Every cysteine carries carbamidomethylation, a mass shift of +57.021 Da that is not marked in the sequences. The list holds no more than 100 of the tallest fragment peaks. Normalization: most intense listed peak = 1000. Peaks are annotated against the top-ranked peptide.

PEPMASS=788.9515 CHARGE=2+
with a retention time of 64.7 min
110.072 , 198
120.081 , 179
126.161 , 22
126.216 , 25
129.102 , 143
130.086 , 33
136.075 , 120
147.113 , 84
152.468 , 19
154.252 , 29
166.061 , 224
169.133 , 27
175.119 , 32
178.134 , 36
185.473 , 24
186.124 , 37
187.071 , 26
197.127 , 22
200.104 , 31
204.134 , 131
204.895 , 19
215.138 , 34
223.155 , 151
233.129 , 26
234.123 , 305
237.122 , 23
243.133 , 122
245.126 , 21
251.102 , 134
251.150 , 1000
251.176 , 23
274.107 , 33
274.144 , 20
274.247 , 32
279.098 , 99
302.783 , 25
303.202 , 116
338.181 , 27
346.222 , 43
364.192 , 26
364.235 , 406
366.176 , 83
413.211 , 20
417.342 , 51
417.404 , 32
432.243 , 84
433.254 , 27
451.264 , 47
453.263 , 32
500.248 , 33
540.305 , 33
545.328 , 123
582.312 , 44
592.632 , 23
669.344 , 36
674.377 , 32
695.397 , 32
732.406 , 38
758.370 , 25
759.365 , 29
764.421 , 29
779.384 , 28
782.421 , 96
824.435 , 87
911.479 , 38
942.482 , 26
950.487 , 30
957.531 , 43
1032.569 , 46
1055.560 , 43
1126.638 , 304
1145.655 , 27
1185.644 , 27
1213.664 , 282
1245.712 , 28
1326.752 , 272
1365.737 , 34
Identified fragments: 147.113 (y1), 204.134 (y2), 303.202 (y3), 432.243 (y4), 545.328 (y5), 674.377 (y6), 1126.638 (y10), 1213.664 (y11), 1326.752 (y12), 732.406 (y13²⁺), 251.150 (b2), 364.235 (b3), 451.264 (b4), 1032.569 (b9), 1145.655 (b10), 129.102 (y1-H2O), 130.086 (y1-NH3), 186.124 (y2-H2O), 346.222 (b3-H2O), 433.254 (b4-H2O), 223.155 (a2), 215.138 (EL-CO internal), 243.133 (EL internal), 338.181 (HLS internal), 582.312 (PELLE internal), 695.397 (PELLEL internal), 110.072 (imm(H))
Possible peptides:
#1 LHLSPELLELEVGK | 0.99
Mods: none; Elemental formula: C72H121N17O22; Theoretical neutral mass: 1575.8872 Da; Intensity explained: 61%; Cleavages seen: 10 of 13; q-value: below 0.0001; Stretches of unproven order: P5-L8

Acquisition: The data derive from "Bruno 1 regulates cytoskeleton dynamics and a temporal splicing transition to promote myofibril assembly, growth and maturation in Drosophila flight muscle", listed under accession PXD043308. Species of origin: Drosophila melanogaster. The sample: material: flight muscle. Peptides were generated by digestion with trypsin. Data were collected with HCD fragmentation on Q Exactive HF.